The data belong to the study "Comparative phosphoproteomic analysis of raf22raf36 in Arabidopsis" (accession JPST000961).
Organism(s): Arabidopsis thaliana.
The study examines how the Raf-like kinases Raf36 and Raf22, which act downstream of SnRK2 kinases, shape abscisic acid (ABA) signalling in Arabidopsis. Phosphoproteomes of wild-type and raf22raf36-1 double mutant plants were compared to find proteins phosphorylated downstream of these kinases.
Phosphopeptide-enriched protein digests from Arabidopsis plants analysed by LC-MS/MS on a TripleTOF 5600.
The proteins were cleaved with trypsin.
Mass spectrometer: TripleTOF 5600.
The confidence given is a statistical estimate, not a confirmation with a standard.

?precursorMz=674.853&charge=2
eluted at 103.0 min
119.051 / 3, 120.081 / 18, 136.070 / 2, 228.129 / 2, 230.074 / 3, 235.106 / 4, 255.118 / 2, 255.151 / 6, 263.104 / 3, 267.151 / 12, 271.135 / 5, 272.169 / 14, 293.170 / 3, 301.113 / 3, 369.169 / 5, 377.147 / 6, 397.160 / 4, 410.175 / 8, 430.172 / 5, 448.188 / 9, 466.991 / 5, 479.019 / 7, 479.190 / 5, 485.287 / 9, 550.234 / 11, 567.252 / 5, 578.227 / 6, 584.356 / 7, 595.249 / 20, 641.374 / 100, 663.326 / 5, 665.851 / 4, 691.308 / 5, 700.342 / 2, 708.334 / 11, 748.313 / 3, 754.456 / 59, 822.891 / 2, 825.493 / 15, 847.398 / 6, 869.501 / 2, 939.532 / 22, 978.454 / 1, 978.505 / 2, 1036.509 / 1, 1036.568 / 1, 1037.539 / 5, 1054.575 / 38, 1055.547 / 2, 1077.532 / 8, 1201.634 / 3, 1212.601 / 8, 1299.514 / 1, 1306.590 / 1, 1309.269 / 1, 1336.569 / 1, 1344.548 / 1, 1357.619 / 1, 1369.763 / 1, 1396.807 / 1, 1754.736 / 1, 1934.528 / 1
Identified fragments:
- 120.081: immonium F
- 235.106: int. FD-28
- 263.104: int. FD
- 267.151: a2
- 272.169: y2
- 301.113: int. DNA
- 377.147: int. FDN
- 410.175: b3
- 485.287: y4
- 567.252: a5
- 578.227: b5-17
- 584.356: y5
- 595.249: b5
- 641.374: y6
- 665.851: parent-18^2
- 691.308: b6-17
- 708.334: b6
- 754.456: y7
- 825.493: y8
- 847.398: b8-17
- 939.532: y9
- 978.454: b9
- 1036.568: y10-18
- 1037.539: y10-17
- 1054.575: y10
- 1077.532: b10
- 1201.634: y11
Rank 1: FFDNAIGVNVPR (prob. 99%)
Chemical formula: C62H93N17O17
Explained intensity: 77%
Cleavages seen: 10 of 11
Precursor neutral mass: 1347.691 Da
Order taken from the database: P11-R12